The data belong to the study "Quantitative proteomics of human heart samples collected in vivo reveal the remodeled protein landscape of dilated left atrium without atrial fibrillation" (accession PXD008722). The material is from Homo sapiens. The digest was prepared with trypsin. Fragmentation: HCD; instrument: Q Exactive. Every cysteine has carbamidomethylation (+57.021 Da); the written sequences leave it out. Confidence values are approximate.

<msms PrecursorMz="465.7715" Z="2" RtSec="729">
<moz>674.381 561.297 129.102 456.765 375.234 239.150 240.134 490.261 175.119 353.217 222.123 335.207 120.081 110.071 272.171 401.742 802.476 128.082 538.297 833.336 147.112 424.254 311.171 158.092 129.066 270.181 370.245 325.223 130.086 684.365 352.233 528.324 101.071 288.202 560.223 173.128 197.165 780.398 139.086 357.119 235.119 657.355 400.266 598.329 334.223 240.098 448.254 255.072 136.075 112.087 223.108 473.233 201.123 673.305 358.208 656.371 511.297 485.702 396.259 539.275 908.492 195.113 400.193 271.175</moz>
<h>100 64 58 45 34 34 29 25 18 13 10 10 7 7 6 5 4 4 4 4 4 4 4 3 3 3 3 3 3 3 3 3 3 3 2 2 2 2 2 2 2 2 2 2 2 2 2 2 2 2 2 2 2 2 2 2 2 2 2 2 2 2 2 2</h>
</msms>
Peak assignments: y1 at 175.119, y2 at 288.202, y3 at 375.234, y4 at 490.261, y5 at 561.297, y6 at 674.381, y7 at 802.476, y7++ at 401.742, b3 at 370.245, y1-NH3 at 158.092, y2-NH3 at 271.175, y3-NH3 at 358.208, y4-NH3 at 473.233, y6-H2O at 656.371, y6-NH3 at 657.355, b2-H2O at 239.150, b2-NH3 at 240.134, b3-H2O at 352.233, b3-NH3 at 353.217, b4-NH3 at 424.254, b5-H2O at 538.297, a1 at 101.071, precursor-H2O++ at 456.765, int. SL-CO at 173.128, int. SL at 201.123, imm(R-NH3) at 112.087
Peptide candidates:
  QKLADSLR (0.99)
Modified residues: none; Chemical formula: C39H71N13O13; Error: -1.1 ppm; Matched intensity: 70%; Cleavages seen: 7 of 7; Source protein: Spectrin alpha chain, non-erythrocytic 1 (SPTAN1, Q13813); Residues: 778-785; Species: Homo sapiens